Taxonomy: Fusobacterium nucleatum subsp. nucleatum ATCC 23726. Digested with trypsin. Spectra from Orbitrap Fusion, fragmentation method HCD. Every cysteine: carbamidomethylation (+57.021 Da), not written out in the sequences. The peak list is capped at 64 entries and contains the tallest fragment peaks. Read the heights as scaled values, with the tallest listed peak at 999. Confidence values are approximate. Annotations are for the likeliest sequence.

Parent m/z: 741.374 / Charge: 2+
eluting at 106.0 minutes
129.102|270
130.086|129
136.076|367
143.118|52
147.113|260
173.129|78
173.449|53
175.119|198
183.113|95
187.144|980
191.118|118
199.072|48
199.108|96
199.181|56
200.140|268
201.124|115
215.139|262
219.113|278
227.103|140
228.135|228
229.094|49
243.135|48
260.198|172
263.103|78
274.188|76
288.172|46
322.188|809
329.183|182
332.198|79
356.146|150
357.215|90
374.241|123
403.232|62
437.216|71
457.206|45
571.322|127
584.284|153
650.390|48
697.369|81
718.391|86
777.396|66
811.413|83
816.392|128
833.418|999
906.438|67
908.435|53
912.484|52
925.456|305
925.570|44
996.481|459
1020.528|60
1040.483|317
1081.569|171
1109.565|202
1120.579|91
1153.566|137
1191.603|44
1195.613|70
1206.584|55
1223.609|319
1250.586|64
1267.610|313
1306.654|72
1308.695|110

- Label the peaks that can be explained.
  y(1) +R (175.119) | y(2) +F (322.188) | y(3) +D (437.216) | y(4) +F (584.284) | y(5) +I (697.369) | y(6) +N (811.413) | y(7) +N (925.456) | y(8) +D (1040.483) | y(9) +L (1153.566) | y(10) +N (1267.610) | b(2) +TI (215.139) | b(3) +N (329.183) | y(7)-NH3 (908.435) | y(10)-NH3 (1250.586) | a(2) (187.144) | int. NLDN (457.206)

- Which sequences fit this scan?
  TINLDNNIFDFR - 0.99
Further peaks fit a co-eluting peptide: RAETLFDYLNLK (2+), giving y(1) (147.113) | y(2) (260.198) | y(3) (374.241) | b(5) (571.322) | y(5) (650.390) | b(6) (718.391) | b(7) (833.418) | y(7) (912.484) | b(8) (996.481) | b(9) (1109.565) | b(10) (1223.609)